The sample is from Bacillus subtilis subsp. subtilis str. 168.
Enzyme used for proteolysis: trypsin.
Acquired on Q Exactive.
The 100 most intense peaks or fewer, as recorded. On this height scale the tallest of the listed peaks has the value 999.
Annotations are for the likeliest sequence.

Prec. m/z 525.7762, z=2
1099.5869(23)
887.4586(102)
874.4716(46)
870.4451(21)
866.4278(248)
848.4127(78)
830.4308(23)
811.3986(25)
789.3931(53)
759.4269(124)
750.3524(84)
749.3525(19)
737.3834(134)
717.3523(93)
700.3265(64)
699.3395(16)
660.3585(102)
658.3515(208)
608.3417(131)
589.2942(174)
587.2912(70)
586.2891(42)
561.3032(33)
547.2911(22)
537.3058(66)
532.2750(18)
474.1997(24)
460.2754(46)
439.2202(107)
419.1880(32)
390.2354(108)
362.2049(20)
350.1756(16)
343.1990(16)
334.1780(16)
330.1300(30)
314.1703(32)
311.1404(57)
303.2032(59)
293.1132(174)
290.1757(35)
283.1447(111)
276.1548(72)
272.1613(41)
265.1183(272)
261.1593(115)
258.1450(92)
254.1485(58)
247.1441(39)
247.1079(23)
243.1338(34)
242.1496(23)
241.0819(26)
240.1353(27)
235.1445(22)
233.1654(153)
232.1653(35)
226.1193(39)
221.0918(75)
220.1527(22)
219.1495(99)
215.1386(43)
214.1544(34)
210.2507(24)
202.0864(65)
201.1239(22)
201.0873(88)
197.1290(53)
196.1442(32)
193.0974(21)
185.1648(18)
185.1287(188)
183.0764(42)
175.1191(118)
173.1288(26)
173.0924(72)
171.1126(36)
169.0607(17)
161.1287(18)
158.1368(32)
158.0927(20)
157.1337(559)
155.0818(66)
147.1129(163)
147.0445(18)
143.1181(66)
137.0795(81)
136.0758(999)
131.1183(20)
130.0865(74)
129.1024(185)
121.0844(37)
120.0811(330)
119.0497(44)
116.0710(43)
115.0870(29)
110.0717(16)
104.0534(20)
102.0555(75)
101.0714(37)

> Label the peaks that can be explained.
y(1) +K 147.1129, y(3) +GV 303.2032, y(4) +S 390.2354, y(5) +F 537.3058, y(6) +A 608.3417, y(7) +E 737.3834, y(8) +E 866.4278, b(2) +AL 185.1287, b(3) +E 314.1703, y(1)-H2O 129.1024, y(1)-NH3 130.0865, y(8)-H2O 848.4127, a(2) 157.1337, internal EEA 330.1300, imm E 102.0555, imm F 120.0811, imm F M+1 121.0844, a(2) M+1 158.1368

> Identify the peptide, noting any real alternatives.
ALEEAFSGVK - very strong